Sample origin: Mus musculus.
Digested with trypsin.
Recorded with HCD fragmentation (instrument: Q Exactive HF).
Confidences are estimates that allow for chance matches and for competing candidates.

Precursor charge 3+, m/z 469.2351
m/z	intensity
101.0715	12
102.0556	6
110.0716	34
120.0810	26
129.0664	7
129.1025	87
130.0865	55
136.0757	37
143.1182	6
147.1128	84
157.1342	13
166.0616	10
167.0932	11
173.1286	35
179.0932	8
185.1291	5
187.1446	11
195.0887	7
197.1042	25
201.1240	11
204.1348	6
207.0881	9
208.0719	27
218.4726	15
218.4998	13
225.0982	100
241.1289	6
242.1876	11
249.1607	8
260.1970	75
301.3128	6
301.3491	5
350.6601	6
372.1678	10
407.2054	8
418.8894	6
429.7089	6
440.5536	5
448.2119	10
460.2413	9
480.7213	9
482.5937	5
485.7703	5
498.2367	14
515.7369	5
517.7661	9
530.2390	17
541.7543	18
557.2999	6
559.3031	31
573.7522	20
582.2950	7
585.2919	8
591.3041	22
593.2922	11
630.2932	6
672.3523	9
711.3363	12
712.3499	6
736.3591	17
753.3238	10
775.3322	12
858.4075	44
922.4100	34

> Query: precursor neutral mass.
Subtract 1.00728 from the m/z and multiply the result by 3: 1404.683 Da.

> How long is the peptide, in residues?
12 residues in total.

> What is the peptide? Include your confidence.
SHFGRDLM[Oxidation]ADLK
Assignment confidence: 99%

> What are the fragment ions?
- 147.1128: y1
- 260.1970: y2
- 593.2922: y5
- 517.7661: y9++
- 591.3041: y10++
- 225.0982: b2
- 372.1678: b3
- 585.2919: b5
- 350.6601: b6++
- 407.2054: b7++
- 480.7213: b8++
- 573.7522: b10++
- 630.2932: b11++
- 129.1025: y1-H2O
- 130.0865: y1-NH3
- 242.1876: y2-H2O
- 485.7703: y9-CH4SO++
- 559.3031: y10-CH4SO++
- 582.2950: y10-H2O++
- 207.0881: b2-H2O
- 197.1042: a2
- 110.0716: imm(H)
- 120.0810: imm(F)

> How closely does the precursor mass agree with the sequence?
Computed m/z 469.2346, giving +1.1 ppm error.

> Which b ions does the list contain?
b2, b3, b5, b6, b7, b8, b10 and b11.

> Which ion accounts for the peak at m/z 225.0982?
m/z 225.0982: b2, the first 2 residues (SH), charge 1+.